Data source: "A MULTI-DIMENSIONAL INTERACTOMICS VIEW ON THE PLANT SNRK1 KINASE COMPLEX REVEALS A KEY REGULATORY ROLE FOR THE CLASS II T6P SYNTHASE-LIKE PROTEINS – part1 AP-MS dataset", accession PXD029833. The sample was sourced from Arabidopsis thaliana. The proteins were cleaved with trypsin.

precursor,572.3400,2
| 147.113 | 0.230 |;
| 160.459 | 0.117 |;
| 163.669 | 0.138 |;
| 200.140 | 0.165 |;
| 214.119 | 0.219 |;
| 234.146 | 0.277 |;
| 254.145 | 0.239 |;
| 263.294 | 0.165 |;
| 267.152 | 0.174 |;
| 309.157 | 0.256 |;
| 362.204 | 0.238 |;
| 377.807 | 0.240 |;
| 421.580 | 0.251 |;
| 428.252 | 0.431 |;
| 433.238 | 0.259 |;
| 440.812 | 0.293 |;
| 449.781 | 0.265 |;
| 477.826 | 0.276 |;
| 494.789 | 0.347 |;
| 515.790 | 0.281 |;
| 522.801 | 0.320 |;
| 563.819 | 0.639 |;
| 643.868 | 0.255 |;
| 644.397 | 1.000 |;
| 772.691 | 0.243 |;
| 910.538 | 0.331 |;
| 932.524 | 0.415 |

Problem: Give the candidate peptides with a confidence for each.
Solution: VNSAKPISLSK
How sure: confident

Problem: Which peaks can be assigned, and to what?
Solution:
147.113	y1
214.119	b2
234.146	y2
644.397	y6
910.538	b9

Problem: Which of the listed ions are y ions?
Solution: y1, y2 and y6.

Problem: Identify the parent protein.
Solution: Uncharacterized protein (A0MDK9), residues 8 to 18; the same sequence is also encoded elsewhere (other genes: 3).

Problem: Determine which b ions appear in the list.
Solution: b2 and b9.